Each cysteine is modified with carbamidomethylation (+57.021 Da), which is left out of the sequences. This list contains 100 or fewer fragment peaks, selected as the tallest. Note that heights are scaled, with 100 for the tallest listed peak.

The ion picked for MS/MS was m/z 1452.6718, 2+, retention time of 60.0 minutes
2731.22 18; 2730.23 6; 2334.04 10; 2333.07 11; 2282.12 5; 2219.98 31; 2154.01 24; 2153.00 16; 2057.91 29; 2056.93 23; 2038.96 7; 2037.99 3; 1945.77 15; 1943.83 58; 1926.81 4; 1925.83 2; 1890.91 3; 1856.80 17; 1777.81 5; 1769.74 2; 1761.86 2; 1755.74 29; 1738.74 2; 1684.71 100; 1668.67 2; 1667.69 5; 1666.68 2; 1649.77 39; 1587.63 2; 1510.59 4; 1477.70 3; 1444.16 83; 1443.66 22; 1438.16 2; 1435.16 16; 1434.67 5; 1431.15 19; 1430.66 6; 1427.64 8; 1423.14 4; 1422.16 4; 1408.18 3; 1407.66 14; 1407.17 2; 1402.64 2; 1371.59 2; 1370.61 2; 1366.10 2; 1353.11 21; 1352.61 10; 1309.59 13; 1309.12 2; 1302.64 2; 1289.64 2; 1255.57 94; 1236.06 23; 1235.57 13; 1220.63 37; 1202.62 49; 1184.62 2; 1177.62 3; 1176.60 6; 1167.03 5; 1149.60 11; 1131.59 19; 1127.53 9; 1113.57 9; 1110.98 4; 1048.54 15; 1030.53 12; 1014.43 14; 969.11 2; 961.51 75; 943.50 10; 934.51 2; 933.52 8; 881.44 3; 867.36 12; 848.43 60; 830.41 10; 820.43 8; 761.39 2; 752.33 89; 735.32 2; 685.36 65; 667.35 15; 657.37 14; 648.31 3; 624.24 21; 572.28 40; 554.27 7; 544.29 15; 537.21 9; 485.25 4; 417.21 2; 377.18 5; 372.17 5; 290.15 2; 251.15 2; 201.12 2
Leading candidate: TVSFHLYISTAPCGDGALFDKSCSDR
Certainty: 99%
Error: +2.5 ppm
Matched intensity: 84%
Bond coverage: 23 of 25
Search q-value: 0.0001
From protein: Double-stranded RNA-specific adenosine deaminase (ADAR, P55265)
Organism: Homo sapiens
Peak annotations: 201.12 [b2] | 251.15 [int. HL] | 290.15 [y2] | 372.17 [int. SFH] | 377.18 [y3] | 417.21 [b4-H2O] | 485.25 [int. SFHL] | 537.21 [y4] | 544.29 [a5] | 554.27 [b5-H2O] | 572.28 [b5] | 624.24 [y5] | 657.37 [a6] | 667.35 [b6-H2O] | 685.36 [b6] | 752.33 [y6] | 830.41 [b7-H2O] | 848.43 [b7] | 867.36 [y7] | 933.52 [a8] | 943.50 [b8-H2O] | 961.51 [b8] | 1014.43 [y8] | 1030.53 [b9-H2O] | 1048.54 [b9] | 1127.53 [y9] | 1131.59 [b10-H2O] | 1149.60 [b10] | 1167.03 [y21++] | 1202.62 [b11-H2O] | 1220.63 [b11] | 1235.57 [y22++] | 1255.57 [y11] | 1309.12 [y23++] | 1352.61 [y24++] | 1353.11 [y24++ iso1] | 1370.61 [y12] | 1427.64 [y13] | 1443.66 [precursor-H2O++] | 1444.16 [precursor-NH3++] | 1477.70 [b13] | 1587.63 [y14] | 1649.77 [b15] | 1666.68 [y15-H2O] | 1667.69 [y15-NH3] | 1684.71 [y15] | 1738.74 [y16-NH3] | 1755.74 [y16] | 1777.81 [b17] | 1856.80 [y17] | 1890.91 [b18] | 1925.83 [y18-H2O] | 1926.81 [y18-NH3] | 1943.83 [y18] | 2037.99 [b19] | 2056.93 [y19] | 2153.00 [b20] | 2154.01 [b20 iso1] | 2219.98 [y20] | 2333.07 [y21] | 2730.23 [b25] | 2731.22 [b25 iso1]

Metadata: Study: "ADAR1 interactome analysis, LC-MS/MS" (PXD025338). Source organism: Homo sapiens. Sample conditions: strain: HEK-293T; material: cells. The protease used was trypsin. Acquisition: HCD on Q Exactive.